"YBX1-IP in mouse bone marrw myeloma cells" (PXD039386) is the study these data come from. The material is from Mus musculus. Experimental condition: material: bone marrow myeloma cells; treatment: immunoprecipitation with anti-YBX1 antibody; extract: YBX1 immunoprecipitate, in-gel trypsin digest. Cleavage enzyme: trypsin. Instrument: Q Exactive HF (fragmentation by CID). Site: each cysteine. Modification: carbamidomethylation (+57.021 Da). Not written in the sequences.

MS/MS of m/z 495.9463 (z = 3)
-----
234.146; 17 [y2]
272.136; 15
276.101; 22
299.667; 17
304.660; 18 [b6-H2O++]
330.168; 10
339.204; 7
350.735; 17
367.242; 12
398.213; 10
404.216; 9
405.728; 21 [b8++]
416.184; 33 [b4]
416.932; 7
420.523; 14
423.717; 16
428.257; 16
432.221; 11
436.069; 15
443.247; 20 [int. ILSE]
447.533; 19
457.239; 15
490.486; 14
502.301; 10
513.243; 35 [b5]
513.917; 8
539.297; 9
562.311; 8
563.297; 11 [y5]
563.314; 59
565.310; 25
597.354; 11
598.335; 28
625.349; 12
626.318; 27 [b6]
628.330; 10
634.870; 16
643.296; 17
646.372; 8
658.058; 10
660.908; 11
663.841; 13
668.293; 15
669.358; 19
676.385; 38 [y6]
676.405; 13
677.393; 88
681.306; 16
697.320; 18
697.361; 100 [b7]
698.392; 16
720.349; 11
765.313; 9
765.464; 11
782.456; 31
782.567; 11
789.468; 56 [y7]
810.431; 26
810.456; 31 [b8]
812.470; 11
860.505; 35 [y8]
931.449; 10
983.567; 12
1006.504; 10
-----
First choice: SGRDPLAILSEISK
Chance of being right: 99%
Modifications: none; Explained intensity: 35%; Bond coverage: 7 of 13; Protein's organism: Mus musculus